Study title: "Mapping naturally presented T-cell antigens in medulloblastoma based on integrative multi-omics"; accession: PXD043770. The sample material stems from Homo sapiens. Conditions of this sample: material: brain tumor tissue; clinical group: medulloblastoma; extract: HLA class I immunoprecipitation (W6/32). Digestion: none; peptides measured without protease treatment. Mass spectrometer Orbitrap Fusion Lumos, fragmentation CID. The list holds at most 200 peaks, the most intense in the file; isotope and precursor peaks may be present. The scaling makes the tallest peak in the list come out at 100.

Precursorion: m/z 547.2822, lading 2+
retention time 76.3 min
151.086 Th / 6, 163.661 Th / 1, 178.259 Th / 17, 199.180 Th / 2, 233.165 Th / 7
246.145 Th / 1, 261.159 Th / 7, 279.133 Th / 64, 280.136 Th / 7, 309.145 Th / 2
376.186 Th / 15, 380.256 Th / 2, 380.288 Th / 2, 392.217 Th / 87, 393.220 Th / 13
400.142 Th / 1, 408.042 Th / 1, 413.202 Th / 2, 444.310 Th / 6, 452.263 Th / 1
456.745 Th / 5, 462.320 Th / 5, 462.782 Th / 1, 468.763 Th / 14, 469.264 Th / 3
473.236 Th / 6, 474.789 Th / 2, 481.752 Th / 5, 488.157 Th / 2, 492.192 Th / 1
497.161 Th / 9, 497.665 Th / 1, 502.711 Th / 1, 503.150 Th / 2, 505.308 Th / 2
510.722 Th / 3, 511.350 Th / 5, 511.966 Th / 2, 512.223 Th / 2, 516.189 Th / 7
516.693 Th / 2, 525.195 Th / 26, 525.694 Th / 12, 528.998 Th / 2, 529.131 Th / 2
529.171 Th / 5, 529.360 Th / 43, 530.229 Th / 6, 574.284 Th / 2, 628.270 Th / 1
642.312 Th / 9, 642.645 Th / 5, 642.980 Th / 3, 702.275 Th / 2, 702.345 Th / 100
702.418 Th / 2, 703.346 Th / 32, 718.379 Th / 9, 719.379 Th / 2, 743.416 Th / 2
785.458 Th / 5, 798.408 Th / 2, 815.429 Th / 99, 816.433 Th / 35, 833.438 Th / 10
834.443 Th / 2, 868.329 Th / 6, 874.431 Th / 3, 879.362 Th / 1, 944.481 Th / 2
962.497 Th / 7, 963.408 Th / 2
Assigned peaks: y2+ 279.133 | y3+ 392.217 | y6+ 718.379 | b2+ 261.159 | b3+ 376.186 | b4+ 473.236 | b5+ 574.284 | b6+ 702.345 | b7+ 815.429 | b7-NH3+ 798.408 | a2+ 233.165 | y2+ M+1 280.136 | y3+ M+1 393.220 | b6+ M+1 703.346 | y6+ M+1 719.379 | b7+ M+1 816.433
Candidate peptides:
- FIDPTQLPY - high, 99%
Monoisotopic mass: 1092.5492 Da
Mass error: +0.6 ppm
Share of listed intensity explained: 64%
Protein: Macrophage colony-stimulating factor 1 receptor (CSF1R, P07333)
Protein positions: 563-571
Species: Homo sapiens
Neutral mass: 1092.550 Da